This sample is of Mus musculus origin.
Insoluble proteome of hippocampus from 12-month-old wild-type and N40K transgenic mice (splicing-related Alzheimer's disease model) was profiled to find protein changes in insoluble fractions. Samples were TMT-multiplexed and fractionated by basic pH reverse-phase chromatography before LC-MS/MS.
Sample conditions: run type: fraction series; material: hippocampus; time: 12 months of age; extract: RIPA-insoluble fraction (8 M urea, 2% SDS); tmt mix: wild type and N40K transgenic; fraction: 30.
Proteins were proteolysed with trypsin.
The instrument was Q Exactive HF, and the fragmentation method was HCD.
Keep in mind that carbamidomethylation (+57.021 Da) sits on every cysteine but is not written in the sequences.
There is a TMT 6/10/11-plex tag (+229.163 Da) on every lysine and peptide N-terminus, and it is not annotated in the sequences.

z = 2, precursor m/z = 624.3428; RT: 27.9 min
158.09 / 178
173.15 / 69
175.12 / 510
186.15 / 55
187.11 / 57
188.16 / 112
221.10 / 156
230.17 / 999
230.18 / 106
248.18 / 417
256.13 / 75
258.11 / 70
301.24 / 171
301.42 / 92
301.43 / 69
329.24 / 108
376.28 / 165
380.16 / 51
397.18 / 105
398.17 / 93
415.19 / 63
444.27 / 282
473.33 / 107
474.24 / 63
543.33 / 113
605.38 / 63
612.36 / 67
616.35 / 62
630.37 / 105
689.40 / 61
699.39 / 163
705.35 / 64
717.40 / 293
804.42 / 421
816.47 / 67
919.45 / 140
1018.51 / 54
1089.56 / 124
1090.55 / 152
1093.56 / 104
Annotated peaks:
175.12  y1
705.35  y6
804.42  y7
919.45  y8
329.24  b1
444.27  b2
543.33  b3
630.37  b4
717.40  b5
816.47  b6
158.09  y1-NH3
415.19  y3-NH3
612.36  b4-H2O
699.39  b5-H2O
301.24  a1
689.40  a5
187.11  VS internal
258.11  QE internal
230.17  cleaved tag
Best candidate: VDVSSVQER
Estimated confidence: 99%
Other contenders: -
Bond coverage: 7 of 8 | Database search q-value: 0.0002 | From protein: Transmembrane protein 151B (Tmem151b, Q68FE7) | Position in protein: 138-146 | Neutral mass: 1246.671 Da